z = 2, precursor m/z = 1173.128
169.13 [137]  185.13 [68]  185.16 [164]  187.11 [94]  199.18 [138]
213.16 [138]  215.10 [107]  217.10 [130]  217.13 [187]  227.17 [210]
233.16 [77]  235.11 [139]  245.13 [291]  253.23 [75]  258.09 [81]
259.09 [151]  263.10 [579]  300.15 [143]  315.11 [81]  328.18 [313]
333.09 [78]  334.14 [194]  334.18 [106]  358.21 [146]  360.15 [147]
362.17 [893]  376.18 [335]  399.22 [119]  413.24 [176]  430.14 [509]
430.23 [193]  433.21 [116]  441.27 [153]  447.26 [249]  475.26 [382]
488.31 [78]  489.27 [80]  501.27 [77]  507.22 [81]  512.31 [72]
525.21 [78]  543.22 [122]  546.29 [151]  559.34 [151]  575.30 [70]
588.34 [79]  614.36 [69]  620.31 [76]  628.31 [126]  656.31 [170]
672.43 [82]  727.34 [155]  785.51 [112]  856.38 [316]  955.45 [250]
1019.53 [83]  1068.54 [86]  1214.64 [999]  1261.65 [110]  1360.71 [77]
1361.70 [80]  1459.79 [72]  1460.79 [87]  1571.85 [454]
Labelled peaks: 1214.64: y11+; 362.17: b3+; 263.10: b2+; 430.14: int(PC(+57.02)GD); 1571.85: y14+; 475.26: b4+; 328.18: int(DVI); 413.24: int(ILAD); 656.31: int(PC(+57.02)GDLL); 441.27: int(DVIL); 559.34: y5+; 360.15: int(DPF); 358.21: int(PFI); 300.15: int(LAD); 235.11: a2+; 543.22: int(PC(+57.02)GDL); 399.22: int(GDLL); 785.51: y7+; 334.18: a3+; 672.43: y6+; 315.11: int(PC(+57.02)G); 588.34: b5+; 333.09: int(C(+57.02)GD); 488.31: y4+
ID: FDVILADPFIPC(+57.02)GDLLAEVLK, probability 99%
PTMs: carbamidomethylation on C12 | Calculated monoisotopic mass: 2344.2389 Da | Intensity explained: 54% | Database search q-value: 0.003 | Precursor neutral mass: 2344.241 Da | Order not fixed by the main ion series: F1-D2, A6-D7, P8-I10, P11-D14, E18-K21

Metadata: Proteins were digested with trypsin. Fragmentation was carried out by HCD.